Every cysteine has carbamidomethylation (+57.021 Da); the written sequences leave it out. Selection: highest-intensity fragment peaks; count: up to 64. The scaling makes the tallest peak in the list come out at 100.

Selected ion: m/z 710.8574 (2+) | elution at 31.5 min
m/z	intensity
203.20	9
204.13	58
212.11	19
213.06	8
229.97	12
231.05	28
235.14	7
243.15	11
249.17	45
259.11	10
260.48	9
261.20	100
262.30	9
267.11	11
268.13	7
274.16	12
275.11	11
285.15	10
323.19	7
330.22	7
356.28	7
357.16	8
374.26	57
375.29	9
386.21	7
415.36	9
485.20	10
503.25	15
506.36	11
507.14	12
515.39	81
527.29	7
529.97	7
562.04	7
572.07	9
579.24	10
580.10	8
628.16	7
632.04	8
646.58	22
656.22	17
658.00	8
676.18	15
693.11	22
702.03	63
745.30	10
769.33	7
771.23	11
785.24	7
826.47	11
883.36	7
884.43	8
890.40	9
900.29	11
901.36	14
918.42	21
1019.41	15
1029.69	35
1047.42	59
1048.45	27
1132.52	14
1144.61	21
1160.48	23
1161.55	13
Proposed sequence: EFDQRLEELGGK
Confidence: firm
Modified residues: none
Theoretical neutral mass: 1419.6994 Da
Error: +0.6 ppm
Intensity explained: 66%
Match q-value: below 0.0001
Source protein: Sulfite reductase [NADPH] flavoprotein alpha-component (cysJ, O32214)
Fragment ions:
204.13,y(2)
243.15,y(3)-H2O
249.17,a(2)
259.11,b(2)-H2O
261.20,y(3)
356.28,y(4)-H2O
357.16,y(4)-NH3
374.26,y(4)
375.29,y(4) isotope
503.25,y(5)
515.39,y(9)²⁺
646.58,y(11)²⁺
676.18,b(5)
702.03,parent-H2O²⁺
745.30,y(7)
883.36,y(8)-H2O
884.43,y(8)-NH3
890.40,a(7)
901.36,b(7)-NH3 or y(8)
918.42,b(7)
1029.69,y(9)
1047.42,b(8)
1048.45,b(8) isotope
1132.52,a(9)
1144.61,y(10)
1160.48,b(9)
1161.55,b(9) isotope

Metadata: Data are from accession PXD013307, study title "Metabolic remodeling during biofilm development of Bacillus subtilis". The specimen is from Bacillus subtilis subsp. subtilis NCIB 3610 = ATCC 6051 = DSM 10. Recorded for this sample: strain: NCIB 3610; material: pellicle biofilm cells; time: 32 h. Protein digestion was performed with trypsin. The peptide ions were fragmented by HCD. Low-resolution MS/MS; allow 0.5 m/z on fragment masses.